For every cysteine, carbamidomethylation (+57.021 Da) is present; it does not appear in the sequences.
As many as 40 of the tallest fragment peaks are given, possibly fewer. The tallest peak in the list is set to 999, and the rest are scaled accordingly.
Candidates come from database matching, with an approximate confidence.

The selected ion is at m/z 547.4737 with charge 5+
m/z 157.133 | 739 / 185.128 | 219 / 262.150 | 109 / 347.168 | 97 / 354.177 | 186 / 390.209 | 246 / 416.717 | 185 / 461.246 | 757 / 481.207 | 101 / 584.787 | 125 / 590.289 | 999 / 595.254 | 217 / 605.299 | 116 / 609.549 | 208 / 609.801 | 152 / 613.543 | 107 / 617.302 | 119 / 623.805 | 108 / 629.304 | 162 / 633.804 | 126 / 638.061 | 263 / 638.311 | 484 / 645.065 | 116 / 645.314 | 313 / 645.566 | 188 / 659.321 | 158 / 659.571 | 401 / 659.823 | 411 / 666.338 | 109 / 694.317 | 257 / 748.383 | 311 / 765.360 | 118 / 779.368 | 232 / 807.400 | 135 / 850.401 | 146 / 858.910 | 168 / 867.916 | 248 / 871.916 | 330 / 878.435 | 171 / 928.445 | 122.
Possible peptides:
1. ALVDHENVISCPHLGASTK(+114.04)EAQSR, probability 0.90
PTMs: a diglycine remnant of ubiquitin on K19 | Matched intensity: 48% | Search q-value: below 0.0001 | Protein: D-3-phosphoglycerate dehydrogenase (PHGDH, O43175) | Order not shown by the fragments: A1-L2, V3-N7, S10-C11, P12-T18, S23-R24
Marked peaks: a2 157.133, b2 185.128, y2 262.150, y3 390.209, y6 2+ 416.717, y4 461.246, internal VDHE 481.207, y5 590.289, b12-H2O 2+ 659.321, y13 2+ 748.383, b7 779.368, y22 3+ 850.401, y15 2+ 871.916, b8 878.435

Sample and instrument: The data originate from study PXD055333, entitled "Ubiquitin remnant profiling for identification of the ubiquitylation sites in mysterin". organism=Homo sapiens. Conditions of this sample: strain: HEK293T; material: cells; extract: K-ε-GG ubiquitin remnant peptide enrichment. Peptides were produced with trypsin as the protease. These are HCD spectra acquired on Orbitrap Fusion Lumos.